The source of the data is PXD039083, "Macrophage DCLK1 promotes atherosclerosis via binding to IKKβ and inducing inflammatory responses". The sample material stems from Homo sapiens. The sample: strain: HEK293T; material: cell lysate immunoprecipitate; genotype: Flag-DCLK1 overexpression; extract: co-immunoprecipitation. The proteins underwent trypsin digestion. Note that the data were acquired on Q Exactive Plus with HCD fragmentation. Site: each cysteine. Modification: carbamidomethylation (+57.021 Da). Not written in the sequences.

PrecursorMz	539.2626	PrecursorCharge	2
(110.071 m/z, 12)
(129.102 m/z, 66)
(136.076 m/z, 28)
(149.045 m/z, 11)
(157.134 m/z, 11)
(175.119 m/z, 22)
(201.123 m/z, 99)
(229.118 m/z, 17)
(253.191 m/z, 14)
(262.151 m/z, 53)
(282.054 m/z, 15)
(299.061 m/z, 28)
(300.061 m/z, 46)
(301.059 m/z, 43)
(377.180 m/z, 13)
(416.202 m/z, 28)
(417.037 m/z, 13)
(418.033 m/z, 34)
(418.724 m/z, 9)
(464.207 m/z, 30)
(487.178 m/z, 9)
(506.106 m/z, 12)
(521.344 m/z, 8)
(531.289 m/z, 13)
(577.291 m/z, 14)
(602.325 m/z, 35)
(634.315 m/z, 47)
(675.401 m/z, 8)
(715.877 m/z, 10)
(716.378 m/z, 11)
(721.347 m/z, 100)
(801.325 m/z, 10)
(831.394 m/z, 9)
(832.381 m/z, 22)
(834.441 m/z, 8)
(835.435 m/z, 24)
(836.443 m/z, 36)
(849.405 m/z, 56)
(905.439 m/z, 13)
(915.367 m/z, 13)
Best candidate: DIQSGLSDSR (confidence 0.99)
Modified residues: none
Chemical formula: C42H72N14O19
Precursor error: +0.8 ppm
Matched intensity: 49%
Backbone bonds with an ion: 8 of 9
From protein: Cytoplasmic dynein 2 heavy chain 1 (DYNC2H1, Q8NCM8)
Stretches of unproven order: D1-I2
What each peak is:
175.119 y1
201.123 a2
229.118 b2
262.151 y2
377.180 y3
416.202 y8-18^2
464.207 y4
577.291 y5
634.315 y6
721.347 y7
831.394 y8-18
832.381 y8-17
849.405 y8